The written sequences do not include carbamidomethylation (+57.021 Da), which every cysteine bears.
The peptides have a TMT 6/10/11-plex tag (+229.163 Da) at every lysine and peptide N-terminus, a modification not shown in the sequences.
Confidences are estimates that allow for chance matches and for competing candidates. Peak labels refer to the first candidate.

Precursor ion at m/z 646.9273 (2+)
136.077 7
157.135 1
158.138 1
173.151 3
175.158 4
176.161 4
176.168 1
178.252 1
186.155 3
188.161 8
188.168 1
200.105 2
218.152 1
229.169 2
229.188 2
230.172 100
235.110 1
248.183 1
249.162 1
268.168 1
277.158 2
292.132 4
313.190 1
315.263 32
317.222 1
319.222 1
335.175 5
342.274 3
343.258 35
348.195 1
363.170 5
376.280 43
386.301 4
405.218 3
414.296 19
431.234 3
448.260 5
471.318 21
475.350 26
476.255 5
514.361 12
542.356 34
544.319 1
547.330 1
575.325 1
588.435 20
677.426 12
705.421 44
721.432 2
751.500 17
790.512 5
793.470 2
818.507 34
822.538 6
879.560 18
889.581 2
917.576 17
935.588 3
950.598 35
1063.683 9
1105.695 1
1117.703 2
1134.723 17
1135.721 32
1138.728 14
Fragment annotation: y1+ +K 376.280, y2+ +V 475.350, y3+ +L 588.435, y4+ +Y 751.500, y5+ +A 822.538, y6+ +G 879.560, y7+ +A 950.598, b1+ +I 343.258, b2+ +A 414.296, b3+ +G 471.318, b4+ +A 542.356, b5+ +Y 705.421, b6+ +L 818.507, b7+ +V 917.576, a1+ 315.263, a2+ 386.301, a4+ 514.361, a5+ 677.426, a6+ 790.512, a7+ 889.581, int AGA 200.105, int AY 235.110, int YL-CO 249.162, int YL 277.158, int GAY 292.132, int AYL 348.195, int AGAY 363.170, int GAYL 405.218, immonium Y 136.077, tag ion 230.172
Best match: IAGAYLVK (confidence 99%)
Modifications: only the fixed ones
Calculated monoisotopic mass: 1291.8270 Da
Organism: Desulfitobacterium hafniense

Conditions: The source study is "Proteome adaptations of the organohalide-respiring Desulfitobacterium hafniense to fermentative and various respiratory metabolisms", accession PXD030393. The sample is from Desulfitobacterium hafniense DCB-2. Sample details: strain: DCB-2; material: cells; extract: OFF-Gel peptide fraction; fraction: 12. Proteins were digested with trypsin. Spectra were acquired by HCD fragmentation; the instrument was Orbitrap Fusion Lumos.